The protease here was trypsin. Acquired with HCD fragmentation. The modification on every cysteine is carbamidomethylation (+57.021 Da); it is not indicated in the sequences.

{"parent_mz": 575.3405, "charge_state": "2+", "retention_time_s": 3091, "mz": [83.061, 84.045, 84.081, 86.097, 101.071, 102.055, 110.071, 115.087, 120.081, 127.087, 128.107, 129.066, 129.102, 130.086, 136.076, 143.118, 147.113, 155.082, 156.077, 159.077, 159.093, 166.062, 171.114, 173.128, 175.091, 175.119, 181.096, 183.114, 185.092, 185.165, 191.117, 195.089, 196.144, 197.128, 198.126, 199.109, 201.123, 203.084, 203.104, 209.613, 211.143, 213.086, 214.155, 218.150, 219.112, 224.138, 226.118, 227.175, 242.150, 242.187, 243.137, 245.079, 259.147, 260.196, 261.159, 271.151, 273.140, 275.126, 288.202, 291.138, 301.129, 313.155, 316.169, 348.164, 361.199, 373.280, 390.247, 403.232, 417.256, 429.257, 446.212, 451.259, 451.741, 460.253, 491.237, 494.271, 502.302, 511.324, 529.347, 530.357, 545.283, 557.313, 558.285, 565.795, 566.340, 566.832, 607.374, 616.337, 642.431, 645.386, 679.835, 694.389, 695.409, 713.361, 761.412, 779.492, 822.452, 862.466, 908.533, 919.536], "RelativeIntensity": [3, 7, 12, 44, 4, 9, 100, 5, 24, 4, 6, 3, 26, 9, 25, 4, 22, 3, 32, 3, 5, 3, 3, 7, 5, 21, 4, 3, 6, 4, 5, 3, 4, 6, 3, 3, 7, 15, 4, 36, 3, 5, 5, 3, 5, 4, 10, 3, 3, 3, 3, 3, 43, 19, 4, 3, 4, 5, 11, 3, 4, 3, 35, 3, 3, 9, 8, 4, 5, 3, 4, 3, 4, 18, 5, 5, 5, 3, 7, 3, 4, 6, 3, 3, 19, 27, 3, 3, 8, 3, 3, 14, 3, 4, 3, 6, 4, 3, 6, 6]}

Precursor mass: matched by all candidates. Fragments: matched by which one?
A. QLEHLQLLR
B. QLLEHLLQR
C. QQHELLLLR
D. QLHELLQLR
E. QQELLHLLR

A; QLEHLQLLR. A count of matched b and y ions gives 9 for A, 4 for B, 3 for C, 7 for D and 3 for E.

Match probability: 95%
Matched peaks: 84.045 (imm E-18), 86.097 (imm L/I), 101.071 (a1), 102.055 (imm E), 110.071 (imm H), 175.119 (y1), 214.155 (a2), 224.138 (b2-18), 242.150 (b2), 288.202 (y2), 390.247 (y6^2), 502.302 (y8-18^2), 529.347 (y4), 566.340 (precursor-18^2), 566.832 (precursor-17^2), 642.431 (y5), 779.492 (y6), 862.466 (b7), 908.533 (y7)